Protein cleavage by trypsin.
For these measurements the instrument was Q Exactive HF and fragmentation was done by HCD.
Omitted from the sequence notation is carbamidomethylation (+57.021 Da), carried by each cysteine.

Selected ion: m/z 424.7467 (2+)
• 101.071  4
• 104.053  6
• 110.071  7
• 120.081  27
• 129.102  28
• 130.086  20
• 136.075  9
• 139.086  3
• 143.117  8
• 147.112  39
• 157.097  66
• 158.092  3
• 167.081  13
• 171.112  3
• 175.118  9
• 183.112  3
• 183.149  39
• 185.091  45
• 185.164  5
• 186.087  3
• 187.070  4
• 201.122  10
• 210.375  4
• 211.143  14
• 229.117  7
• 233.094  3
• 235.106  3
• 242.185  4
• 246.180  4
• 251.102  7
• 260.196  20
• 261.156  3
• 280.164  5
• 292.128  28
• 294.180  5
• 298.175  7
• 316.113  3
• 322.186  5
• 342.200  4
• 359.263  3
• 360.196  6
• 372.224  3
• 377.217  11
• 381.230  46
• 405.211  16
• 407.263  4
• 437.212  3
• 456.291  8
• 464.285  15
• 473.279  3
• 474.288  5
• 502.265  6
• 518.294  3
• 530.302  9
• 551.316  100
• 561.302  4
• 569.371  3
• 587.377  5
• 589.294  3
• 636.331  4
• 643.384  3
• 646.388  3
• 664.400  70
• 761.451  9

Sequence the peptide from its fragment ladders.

The precursor at m/z 424.7467 with charge 2+ has a neutral mass of 847.479 Da.

Reading from the C-terminal end, the y series starts at water plus a proton (19.018):
y1 147.112: +128.094 = K
y2 260.196: +113.084 = L/I
y3 407.263: +147.067 = F
y4 464.285: +57.022 = G
y5 551.316: +87.031 = S
y6 664.400: +113.084 = L/I
y7 761.451: +97.051 = P
Delta mass, final y ion to intact peptide (MH+): 87.04 = S

b series | from N-terminus | start H+ (1.007):
b2 185.091: +184.084 = a gap that may be P + S (this step gives no order)
b3 298.175: +113.084 = L/I
b? 589.294: +291.119 = a gap that may be Q + Y (this step gives no order)
From: last b ion; to: whole peptide (MH+ - H2O); difference: 241.18 = a gap that may be K + L/I (this step gives no order)

For the matched peptide, SPISGFLK, the calculated mass is 847.480 Da. Telling L from I takes more than these masses.

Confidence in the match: 0.99
Explained peaks:
  551.32 y5
  664.40 y6
  157.10 a2
  381.23 y7++
  185.09 b2
  147.11 y1
  183.15 PI-CO internal
  129.10 y1-H2O
  292.13 SGF internal
  120.08 imm. F
  130.09 y1-NH3
  260.20 y2
  405.21 ISGF internal
  464.29 y4
  211.14 PI internal
  167.08 b2-H2O
  201.12 IS internal
  761.45 y7
  298.18 b3
  502.27 PISGF internal
  280.16 b3-H2O
  407.26 y3
  561.30 a6
  242.19 y2-H2O
  183.11 IS-H2O internal
  646.39 y6-H2O
  372.22 y7-H2O++
  589.29 b6